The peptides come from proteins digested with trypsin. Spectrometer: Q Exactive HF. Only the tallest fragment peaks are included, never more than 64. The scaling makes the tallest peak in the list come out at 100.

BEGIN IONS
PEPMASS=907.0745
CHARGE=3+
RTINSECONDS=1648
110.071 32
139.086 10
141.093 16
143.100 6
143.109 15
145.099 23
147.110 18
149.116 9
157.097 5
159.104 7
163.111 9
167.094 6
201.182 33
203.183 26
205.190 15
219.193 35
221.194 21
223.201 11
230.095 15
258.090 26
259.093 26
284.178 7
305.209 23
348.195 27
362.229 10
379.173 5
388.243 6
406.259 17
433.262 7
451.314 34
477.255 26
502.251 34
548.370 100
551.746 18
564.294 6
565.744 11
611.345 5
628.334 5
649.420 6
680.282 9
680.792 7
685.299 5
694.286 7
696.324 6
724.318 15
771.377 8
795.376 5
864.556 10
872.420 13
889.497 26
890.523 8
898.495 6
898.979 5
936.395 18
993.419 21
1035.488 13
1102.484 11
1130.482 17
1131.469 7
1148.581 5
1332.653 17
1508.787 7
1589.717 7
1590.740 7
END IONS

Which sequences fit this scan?
[iTRAQ8plex]-GDSC[Carbamidomethyl]PDGHPC[Carbamidomethyl]PSIYTC[Carbamidomethyl]C[Carbamidomethyl]K[iTRAQ8plex]
Posterior probability: 0.99
Next best: -

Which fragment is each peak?
imm. H 110.07
tag ion 305.21
b(1) 362.23
y(1) 451.31
b(2) 477.26
b(3) 564.29
b(8)++ 565.74
y(2) 611.35
b(10)++ 694.29
a(4) 696.32
b(4) 724.32
y(3) 771.38
y(10)++ 795.38
y(4) 872.42
b(6) 936.40
b(7) 993.42
y(5) 1035.49
a(8) 1102.48
b(8) 1130.48
y(6) 1148.58
y(8) 1332.65
y(10) 1589.72

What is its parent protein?
Putative granulins-like isoform X3 (C7M84_005208, A0A3R7P5Q2), residues 133 to 150.

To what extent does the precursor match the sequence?
Using the theoretical m/z of 907.0779, one obtains an error of -3.8 ppm.